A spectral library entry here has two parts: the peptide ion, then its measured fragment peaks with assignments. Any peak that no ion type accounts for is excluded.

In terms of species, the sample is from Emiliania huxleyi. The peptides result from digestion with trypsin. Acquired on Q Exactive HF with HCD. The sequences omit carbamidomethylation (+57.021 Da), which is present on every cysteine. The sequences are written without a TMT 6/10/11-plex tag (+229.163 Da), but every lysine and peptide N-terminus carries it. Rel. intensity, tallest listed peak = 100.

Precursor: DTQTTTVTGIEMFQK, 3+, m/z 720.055
120.081	35	imm. F
143.118	22	GI-28 internal
159.077	7	TG internal
171.113	11	GI internal
173.129	12	TV-28 internal
183.113	6	TV-18 internal
201.124	10	TV internal
230.170	93	whole tag
243.134	8	IE internal
345.197	15	b1
376.276	100	y1
446.245	11	b2
486.323	10	y2-18
487.308	24	y2-17
504.334	49	y2
574.304	39	b3
651.403	47	y3
657.340	9	b4-18
675.351	23	b4
758.388	10	b5-18
776.399	12	b5
782.443	12	y4
859.436	24	b6-18
877.447	13	b6
911.485	6	y5
976.515	6	b7
1134.584	6	b9
Confidence in the match: 0.99

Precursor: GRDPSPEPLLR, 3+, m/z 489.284
112.087	2	imm. R-17
158.093	6	y1-17
175.119	19	y1
222.150	12	b2^2
230.170	100	whole tag
259.197	2	a1
271.176	2	y2-17
279.664	13	b3^2
287.192	9	b1
288.203	2	y2
371.706	2	b5^2
481.314	3	y4-17
484.754	7	b7^2
498.340	11	y4
533.281	4	b8^2
541.294	8	b3-17
724.436	2	y6
908.520	3	y8
Confidence in the match: 0.99

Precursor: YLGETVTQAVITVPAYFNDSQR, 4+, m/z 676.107
101.072	12	imm. Q
120.081	100	imm. F
136.076	88	imm. Y
175.119	37	y1
230.171	75	whole tag
301.151	19	TQA internal
303.181	53	y2
332.161	13	PAY internal
390.210	53	y3
393.234	25	b1
505.237	14	y4
563.340	33	b3
619.280	31	y5
664.387	10	a4
692.382	51	b4
766.349	22	y6
775.420	39	b5-18
793.430	45	b5
892.498	21	b6
929.413	27	y7
1000.448	14	y8
1097.503	12	y9
Confidence in the match: 0.99

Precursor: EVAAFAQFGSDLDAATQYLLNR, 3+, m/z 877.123
101.071	5	imm. Q
120.081	100	imm. F
136.076	11	imm. Y
155.082	4	AT-18 internal
158.093	5	y1-17
173.093	2	AT internal
175.119	24	y1
177.103	3	FG-28 internal
191.118	6	AF-28 internal
200.103	11	AQ internal
201.124	6	DL-28 internal
205.098	8	FG internal
212.103	3	TQ-18 internal
219.113	4	AF internal
228.135	3	LN internal
229.119	5	DL internal
230.114	5	TQ internal
230.171	18	whole tag
272.136	11	y2-17
289.162	19	y2
292.129	4	QY internal
331.218	5	a1
359.213	15	b1
385.220	4	y3-17
402.246	23	y3
407.157	5	FGSD internal
430.287	6	a2
458.282	18	b2
501.325	3	a3
515.331	11	y4
529.319	27	b3
572.362	4	a4
600.356	68	b4
678.394	8	y5
719.432	4	a5
747.425	29	b5
818.463	12	b6
907.502	7	y7
946.521	15	b7
978.539	5	y8
Confidence in the match: 0.99

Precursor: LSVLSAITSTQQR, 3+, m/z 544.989
158.093	9	y1-17
175.119	27	y1
230.170	100	whole tag
286.151	12	y2-17
303.178	9	y2
315.260	9	a1
343.254	23	b1
412.275	11	b2-18
430.287	44	b2
431.236	12	y3
501.360	12	a3
511.344	15	b3-18
529.355	69	b3
532.284	17	y4
619.316	31	y5
642.439	28	b4
711.460	37	b5-18
720.364	30	y6
729.470	19	b5
782.497	13	b6-18
800.509	11	b6
Confidence in the match: 0.99